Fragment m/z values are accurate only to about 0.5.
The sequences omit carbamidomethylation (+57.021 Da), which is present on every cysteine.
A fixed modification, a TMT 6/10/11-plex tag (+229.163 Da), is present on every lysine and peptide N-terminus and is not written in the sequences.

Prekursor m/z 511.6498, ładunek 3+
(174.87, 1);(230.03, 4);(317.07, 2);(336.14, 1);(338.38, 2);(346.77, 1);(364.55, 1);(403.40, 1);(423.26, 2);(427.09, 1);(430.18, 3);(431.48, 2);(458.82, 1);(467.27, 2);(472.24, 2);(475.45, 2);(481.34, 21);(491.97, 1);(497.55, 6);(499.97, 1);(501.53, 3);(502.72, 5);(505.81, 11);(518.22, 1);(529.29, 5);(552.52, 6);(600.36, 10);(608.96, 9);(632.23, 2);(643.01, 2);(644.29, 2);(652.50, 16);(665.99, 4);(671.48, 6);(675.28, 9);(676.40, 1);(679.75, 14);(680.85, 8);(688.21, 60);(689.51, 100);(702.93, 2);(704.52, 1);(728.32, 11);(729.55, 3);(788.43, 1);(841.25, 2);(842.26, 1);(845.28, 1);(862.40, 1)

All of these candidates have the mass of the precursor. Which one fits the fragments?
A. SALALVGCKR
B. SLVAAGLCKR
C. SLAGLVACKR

B
In terms of matched b and y ions, the counts are 8 for A, 17 for B and 12 for C.

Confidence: 99%
Labelled peaks: 679.75: b9++ | 728.32: b6 | 505.81: precursor-H2O+++ | 600.36: b4 | 675.28: y3-NH3 | 608.96: y9++ | 552.52: y8++ | 502.72: y7++ | 529.29: b3 | 430.18: b2 | 467.27: y6++ | 317.07: b1 | 676.40: y3-NH3 isotope